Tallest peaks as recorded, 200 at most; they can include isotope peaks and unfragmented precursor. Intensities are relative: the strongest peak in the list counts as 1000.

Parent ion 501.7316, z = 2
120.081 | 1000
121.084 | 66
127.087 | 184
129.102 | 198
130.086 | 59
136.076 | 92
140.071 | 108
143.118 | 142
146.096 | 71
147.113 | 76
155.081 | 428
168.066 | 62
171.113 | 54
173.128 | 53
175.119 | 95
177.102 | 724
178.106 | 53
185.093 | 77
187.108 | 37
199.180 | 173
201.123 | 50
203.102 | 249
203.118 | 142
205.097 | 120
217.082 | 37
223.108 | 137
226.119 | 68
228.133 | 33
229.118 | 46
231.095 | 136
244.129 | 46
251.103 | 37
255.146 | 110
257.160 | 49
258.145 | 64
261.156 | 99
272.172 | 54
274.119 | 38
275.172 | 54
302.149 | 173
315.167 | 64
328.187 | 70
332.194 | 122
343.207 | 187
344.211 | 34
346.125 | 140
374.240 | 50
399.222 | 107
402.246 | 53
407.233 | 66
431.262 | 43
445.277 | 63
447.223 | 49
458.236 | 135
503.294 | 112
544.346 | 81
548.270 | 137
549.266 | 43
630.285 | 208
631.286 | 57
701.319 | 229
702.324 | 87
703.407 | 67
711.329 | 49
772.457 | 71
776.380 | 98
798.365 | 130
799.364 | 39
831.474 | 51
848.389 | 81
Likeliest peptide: GFSYTDANK [high, 99%]
Mods: none
Chemical formula: C44H63N11O16
Theoretical neutral mass: 1001.4454 Da
Mass error: +3.2 ppm
Cleavages seen: 7 of 8
Specificity: one end was not made by the enzyme
Stretches of unproven order: G1-F2
Assignments: imm F (120.081), imm F+i (121.084), y1-H2O (129.102), y1-NH3 (130.086), imm Y (136.076), y1 (147.113), a2 (177.102), a2+i (178.106), b2 (205.097), y2-NH3 (244.129), y2 (261.156), b3-H2O (274.119), y3-NH3 (315.167), y3 (332.194), y4 (447.223), y5 (548.270), y6 (711.329), y7 (798.365), y7+i (799.364)

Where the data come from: Origin (species): Mus musculus. The study examines how loss of complex I subunit NDUFS4, in a mouse model of Leigh syndrome, affects complex I structure, assembly and function. This dataset gives label-free relative quantification of proteins in kidney mitochondrial membranes from wild-type and ndufs4 knockout littermates, with repeated injections of one sample per genotype. Sample conditions: material: kidney mitochondrial membranes; genotype: wild type; health: healthy; time: age 4-5 weeks. Proteolysis: trypsin. Instrument and fragmentation method: Q Exactive HF, HCD.